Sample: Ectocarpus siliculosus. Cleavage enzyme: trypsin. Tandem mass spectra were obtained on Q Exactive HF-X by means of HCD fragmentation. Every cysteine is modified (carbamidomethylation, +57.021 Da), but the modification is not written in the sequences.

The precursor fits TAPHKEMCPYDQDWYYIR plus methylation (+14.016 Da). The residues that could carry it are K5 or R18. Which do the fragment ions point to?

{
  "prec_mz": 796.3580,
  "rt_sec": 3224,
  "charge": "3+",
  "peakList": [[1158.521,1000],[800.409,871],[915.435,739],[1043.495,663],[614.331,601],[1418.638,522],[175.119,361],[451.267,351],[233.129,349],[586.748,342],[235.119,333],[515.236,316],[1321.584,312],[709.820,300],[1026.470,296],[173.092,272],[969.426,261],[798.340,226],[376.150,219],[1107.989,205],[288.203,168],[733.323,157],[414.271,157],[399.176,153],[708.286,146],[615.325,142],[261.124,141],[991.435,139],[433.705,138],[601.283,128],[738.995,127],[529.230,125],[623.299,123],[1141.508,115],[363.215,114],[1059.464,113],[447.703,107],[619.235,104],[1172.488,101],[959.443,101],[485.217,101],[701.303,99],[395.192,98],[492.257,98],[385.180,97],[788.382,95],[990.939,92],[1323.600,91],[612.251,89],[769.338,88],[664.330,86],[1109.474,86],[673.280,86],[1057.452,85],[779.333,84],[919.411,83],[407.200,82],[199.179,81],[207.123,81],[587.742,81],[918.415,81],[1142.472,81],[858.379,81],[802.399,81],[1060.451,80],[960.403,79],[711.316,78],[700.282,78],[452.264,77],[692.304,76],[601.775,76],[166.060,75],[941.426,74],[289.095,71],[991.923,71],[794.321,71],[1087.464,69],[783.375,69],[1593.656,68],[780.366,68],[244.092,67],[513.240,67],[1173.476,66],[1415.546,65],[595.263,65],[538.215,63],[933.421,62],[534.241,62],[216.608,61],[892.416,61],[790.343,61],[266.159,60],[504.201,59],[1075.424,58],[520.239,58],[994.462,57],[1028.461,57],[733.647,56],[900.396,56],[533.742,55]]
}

K5 fits y5 at 800.409, y6 at 915.435 and y8 at 1158.521; the alternative, R18, fails to. The site is K5, and the peptide is written TAPHK(me)EMCPYDQDWYYIR.

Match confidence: near certain, 99%
Labelled peaks: b2 at 173.092, y1 at 175.119, int. PH-CO at 207.123, int. PY-CO at 233.129, int. PH at 235.119, int. DQ at 244.092, int. PY at 261.124, b5-H2O++ at 266.159, y2 at 288.203, int. PYD at 376.150, b4 at 407.200, y3 at 451.267, b8++ at 485.217, y7-H2O++ at 513.240, b9++ at 533.742, b9++ iso1 at 534.241, y4 at 614.331, int. PYDQD at 619.235, y10-NH3++ at 701.303, y10++ at 709.820, y16+++ at 738.995, y5-NH3 at 783.375, y5 at 800.409, y6 at 915.435, b8 at 969.426, y14++ at 990.939, y14++ iso1 at 991.435, y7-NH3 at 1026.470, y7 at 1043.495, y15++ at 1059.464, y16++ at 1107.989, y8 at 1158.521, y9 at 1321.584, y10 at 1418.638